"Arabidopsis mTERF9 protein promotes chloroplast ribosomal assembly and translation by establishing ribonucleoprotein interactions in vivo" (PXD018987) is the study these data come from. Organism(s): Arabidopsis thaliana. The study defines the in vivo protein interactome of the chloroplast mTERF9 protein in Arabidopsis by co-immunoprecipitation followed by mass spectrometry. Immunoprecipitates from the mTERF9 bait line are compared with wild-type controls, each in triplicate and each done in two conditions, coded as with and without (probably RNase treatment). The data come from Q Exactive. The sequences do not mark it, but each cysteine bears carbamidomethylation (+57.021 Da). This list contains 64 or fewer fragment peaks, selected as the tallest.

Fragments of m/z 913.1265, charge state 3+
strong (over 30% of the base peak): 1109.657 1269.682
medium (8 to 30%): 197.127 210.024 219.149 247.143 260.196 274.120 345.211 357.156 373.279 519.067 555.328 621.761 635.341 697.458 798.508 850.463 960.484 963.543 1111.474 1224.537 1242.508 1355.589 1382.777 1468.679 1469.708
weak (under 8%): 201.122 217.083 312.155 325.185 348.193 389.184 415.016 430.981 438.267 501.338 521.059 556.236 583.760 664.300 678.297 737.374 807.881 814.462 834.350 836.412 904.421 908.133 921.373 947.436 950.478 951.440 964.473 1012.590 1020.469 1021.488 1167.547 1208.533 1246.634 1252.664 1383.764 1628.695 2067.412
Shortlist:
* VFTSSKGEDCMLLCPVDTPVQILK - 99%
Modified residues: only the fixed ones
Formula: C119H197N29O38S3
Error: +1.5 ppm
Backbone bonds with an ion: 15 of 23
Residues the ladder does not order: V1-F2, S4-E8, V16-D17, P19-V20, L23-K24
Fragment assignments: y10 1109.66 | y11 1269.68 | y6 697.46 | b11 1242.51 | y10²⁺ 555.33 | b12 1355.59 | y7 798.51 | y11²⁺ 635.34 | a2 219.15 | b10 1111.47 | b2 247.14 | b13 1468.68 | b11²⁺ 621.76 | int(LC) 274.12 | y12 1382.78 | int(PV) 197.13 | int(CPV) 357.16 | y2 260.20 | y3 373.28 | y4 501.34 | b10²⁺ 556.24 | y9 1012.59 | b12²⁺ 678.30 | y12 isotope 1383.76 | b8 836.41 | int(PVQ) 325.19 | b14 1628.70 | int(DT) 217.08 | int(PVQI) 438.27 | int(PVD) 312.16 | b9 951.44 | y11-NH3 1252.66 | b3 348.19